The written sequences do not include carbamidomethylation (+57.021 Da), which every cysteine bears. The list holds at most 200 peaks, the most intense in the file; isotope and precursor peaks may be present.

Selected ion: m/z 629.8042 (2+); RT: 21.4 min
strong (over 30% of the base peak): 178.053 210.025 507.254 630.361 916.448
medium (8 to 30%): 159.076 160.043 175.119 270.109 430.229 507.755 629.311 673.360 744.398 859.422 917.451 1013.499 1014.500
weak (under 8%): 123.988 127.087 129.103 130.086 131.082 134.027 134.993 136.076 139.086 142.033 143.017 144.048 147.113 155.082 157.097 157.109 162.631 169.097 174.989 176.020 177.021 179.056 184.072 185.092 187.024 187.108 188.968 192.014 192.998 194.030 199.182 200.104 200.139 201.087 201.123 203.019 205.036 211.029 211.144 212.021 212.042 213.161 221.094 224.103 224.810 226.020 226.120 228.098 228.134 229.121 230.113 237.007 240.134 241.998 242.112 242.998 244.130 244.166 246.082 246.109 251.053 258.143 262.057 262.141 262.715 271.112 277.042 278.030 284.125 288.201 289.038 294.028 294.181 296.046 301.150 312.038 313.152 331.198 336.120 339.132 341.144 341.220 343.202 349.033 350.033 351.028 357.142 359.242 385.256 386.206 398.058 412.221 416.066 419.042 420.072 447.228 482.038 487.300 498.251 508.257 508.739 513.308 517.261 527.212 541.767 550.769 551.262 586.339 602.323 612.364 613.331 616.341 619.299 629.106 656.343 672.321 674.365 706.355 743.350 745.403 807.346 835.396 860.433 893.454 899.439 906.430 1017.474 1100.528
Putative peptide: SASPGDAGEQAIR
Conf.: 99%
Modifications: none
Chemical formula: C50H83N17O21
Theoretical neutral mass: 1257.5949 Da
Precursor mass error: -0.9 ppm
Source protein: Vinculin (VCL, P18206)
Protein positions: 288-300
Observed mass: 1257.594 Da
Cleavage: one end was not made by the enzyme
Identified fragments: a2 (131.082) | y1-H2O (157.109) | b2 (159.076) | y1 (175.119) | internal SPG-H2O (224.103) | b3-H2O (228.098) | internal SPG (242.112) | b3 (246.109) | internal PGD (270.109) | internal PGD isotope (271.112) | y2 (288.201) | internal ASPG (313.152) | internal PGDA (341.144) | internal SPGD (357.142) | y3 (359.242) | y4 (487.300) | y10-H2O++ (498.251) | y10++ (507.254) | y10++ isotope (507.755) | y10++ 2nd isotope (508.257) | internal PGDAGE (527.212) | y11-H2O++ (541.767) | y11++ (550.769) | y5 (616.341) | y6-NH3 (656.343) | y6 (673.360) | y6 isotope (674.365) | y7 (744.398) | y7 isotope (745.403) | y8 (859.422) | y8 isotope (860.433) | y9 (916.448) | y9 isotope (917.451) | y10 (1013.499) | y10 isotope (1014.500) | y11 (1100.528)

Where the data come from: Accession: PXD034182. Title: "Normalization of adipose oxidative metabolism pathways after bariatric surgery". The analysed material came from Homo sapiens. Conditions of this sample: material: subcutaneous abdominal adipose tissue; clinical group: morbid obesity; time: baseline (at surgery). enzyme=trypsin. Instrument: Q Exactive HF; fragmentation: HCD.